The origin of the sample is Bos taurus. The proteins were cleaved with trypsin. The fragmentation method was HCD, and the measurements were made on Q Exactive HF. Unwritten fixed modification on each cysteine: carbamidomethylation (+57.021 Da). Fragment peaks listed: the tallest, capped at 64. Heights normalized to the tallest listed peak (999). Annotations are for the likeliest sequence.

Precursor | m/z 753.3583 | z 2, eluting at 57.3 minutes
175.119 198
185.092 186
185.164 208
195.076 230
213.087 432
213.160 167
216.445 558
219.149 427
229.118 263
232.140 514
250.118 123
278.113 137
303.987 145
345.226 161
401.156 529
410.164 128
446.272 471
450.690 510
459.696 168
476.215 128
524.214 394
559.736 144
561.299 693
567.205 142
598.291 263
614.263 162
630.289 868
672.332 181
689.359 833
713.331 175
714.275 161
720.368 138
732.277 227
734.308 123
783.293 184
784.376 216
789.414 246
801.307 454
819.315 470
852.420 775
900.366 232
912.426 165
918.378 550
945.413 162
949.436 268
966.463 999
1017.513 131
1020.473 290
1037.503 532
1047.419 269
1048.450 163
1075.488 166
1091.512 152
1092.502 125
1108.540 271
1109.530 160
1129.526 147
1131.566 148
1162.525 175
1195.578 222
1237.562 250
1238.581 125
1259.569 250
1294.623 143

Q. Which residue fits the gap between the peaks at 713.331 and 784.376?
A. With a residue mass of 71.037, alanine (A) matches the gap of 71.045.

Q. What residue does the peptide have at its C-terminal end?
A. Residue: arginine (R).

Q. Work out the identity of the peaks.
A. {"y1 +R": 175.119, "y4 +EYM(ox)": 614.263, "y5 +V": 713.331, "y6 +A": 784.376, "y7 +Q": 912.426, "y8 +Y": 1075.488, "y9 +S": 1162.525, "y10 +P": 1259.569, "y10++": 630.289, "y6-CH4SO": 720.368, "y10-CH4SO": 1195.578, "y10-CH4SO++": 598.291, "a2": 219.149}

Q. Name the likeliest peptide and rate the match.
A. FVPSYQAVEYM(ox)R
Conf.: 99%

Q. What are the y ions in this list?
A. y1, y4, y5, y6, y7, y8, y9 and y10.

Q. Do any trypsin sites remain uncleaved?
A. No missed sites.

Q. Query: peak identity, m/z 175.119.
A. The annotation at m/z 175.119 is y1, which stands for the last residue (R), charge 1+.